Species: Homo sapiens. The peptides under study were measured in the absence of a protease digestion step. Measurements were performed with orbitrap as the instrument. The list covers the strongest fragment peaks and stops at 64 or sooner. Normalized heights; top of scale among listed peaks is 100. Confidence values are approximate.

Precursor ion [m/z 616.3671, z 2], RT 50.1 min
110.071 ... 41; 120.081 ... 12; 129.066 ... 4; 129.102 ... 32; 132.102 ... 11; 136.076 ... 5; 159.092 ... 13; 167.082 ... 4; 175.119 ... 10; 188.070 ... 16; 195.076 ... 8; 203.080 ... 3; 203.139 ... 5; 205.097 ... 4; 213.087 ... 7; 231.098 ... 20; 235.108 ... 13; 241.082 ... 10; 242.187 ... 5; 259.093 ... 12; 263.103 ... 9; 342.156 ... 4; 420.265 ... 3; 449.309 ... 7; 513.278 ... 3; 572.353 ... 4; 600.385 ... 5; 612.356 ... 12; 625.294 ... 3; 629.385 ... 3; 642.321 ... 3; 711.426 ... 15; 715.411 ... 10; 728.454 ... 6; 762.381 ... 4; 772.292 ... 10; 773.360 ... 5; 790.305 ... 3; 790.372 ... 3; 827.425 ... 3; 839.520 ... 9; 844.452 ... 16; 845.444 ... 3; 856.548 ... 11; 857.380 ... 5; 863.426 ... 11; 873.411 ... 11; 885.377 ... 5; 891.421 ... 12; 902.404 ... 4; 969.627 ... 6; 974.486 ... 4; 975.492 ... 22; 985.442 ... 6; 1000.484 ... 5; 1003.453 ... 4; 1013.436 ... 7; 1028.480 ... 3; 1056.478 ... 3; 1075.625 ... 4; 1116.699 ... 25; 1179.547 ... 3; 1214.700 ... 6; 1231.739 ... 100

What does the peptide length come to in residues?
The peptide has 10 residues.

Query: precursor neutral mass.
1230.720 Da, calculated as (m/z − 1.00728) × 2.

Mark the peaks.
175.119: y1 +R | 629.385: y5 | 728.454: y6 +V | 856.548: y7 +K | 969.627: y8 +L | 1116.699: y9 +F | 263.103: b2 +DF | 612.356: y5-NH3 | 711.426: y6-NH3 | 839.520: y7-NH3 | 420.265: y7-NH3^2 | 235.108: a2 | 120.081: immonium F

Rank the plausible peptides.
DFLKVLNRAR, probability 99%
Apparently also in the isolation window: EEEVRFTHW (2+), giving 205.097: y1 | 259.093: b2 | 342.156: y2 | 790.372: b6 | 845.444: y6 | 891.421: b7 | 974.486: y7 | 1028.480: b8